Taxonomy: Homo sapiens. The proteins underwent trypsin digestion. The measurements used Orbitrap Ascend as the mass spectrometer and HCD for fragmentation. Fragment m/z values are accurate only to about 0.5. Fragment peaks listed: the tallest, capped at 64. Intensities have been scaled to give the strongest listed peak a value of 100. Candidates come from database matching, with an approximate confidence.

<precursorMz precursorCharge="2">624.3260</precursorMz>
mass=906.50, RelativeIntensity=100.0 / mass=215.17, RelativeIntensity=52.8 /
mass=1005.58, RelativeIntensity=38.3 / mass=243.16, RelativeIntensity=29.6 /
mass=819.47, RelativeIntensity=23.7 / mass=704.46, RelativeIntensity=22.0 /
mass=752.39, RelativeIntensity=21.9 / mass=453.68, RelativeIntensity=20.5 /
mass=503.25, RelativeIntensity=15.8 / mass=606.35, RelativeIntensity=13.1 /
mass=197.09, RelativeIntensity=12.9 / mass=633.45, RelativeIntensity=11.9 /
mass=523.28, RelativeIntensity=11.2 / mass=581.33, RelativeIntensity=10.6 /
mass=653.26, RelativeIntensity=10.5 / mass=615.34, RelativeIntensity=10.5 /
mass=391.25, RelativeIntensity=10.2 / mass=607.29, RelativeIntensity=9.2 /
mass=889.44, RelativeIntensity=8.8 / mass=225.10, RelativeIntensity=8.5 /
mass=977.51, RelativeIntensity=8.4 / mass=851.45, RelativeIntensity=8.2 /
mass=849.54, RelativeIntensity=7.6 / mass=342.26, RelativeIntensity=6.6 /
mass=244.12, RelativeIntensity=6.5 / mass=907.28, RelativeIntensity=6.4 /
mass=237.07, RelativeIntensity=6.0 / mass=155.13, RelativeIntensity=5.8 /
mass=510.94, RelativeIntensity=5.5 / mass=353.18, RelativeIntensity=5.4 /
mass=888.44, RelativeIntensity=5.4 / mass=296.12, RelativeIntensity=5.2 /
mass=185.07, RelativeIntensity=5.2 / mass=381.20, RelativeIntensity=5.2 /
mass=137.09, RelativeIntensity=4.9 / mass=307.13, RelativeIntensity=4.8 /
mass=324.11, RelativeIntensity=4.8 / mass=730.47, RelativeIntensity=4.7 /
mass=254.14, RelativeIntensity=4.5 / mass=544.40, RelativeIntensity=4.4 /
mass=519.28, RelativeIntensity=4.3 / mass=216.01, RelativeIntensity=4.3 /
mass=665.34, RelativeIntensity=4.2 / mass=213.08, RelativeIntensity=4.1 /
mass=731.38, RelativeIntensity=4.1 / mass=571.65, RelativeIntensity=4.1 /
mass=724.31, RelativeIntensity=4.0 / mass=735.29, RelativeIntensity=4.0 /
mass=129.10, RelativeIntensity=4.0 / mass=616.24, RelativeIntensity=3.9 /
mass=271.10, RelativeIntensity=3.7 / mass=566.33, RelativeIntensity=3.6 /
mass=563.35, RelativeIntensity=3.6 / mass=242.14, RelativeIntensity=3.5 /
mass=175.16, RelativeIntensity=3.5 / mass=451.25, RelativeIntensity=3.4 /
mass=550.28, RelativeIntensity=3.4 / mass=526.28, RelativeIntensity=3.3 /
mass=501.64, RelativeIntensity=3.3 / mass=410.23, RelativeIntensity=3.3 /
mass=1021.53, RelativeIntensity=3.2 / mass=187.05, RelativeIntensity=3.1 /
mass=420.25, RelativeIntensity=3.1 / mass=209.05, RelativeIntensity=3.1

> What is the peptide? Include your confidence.
ELVSDANQHVK[+8.0142] - confident, 99%

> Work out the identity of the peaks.
155.13 y1
254.14 y2
391.25 y3
519.28 y4
633.45 y5
704.46 y6
819.47 y7
410.23 y7++
906.50 y8
453.68 y8++
1005.58 y9
503.25 y9++
243.16 b2
342.26 b3
544.40 b5
137.09 y1-H2O
888.44 y8-H2O
889.44 y8-NH3
225.10 b2-H2O
526.28 b5-H2O
977.51 b9-NH3
215.17 a2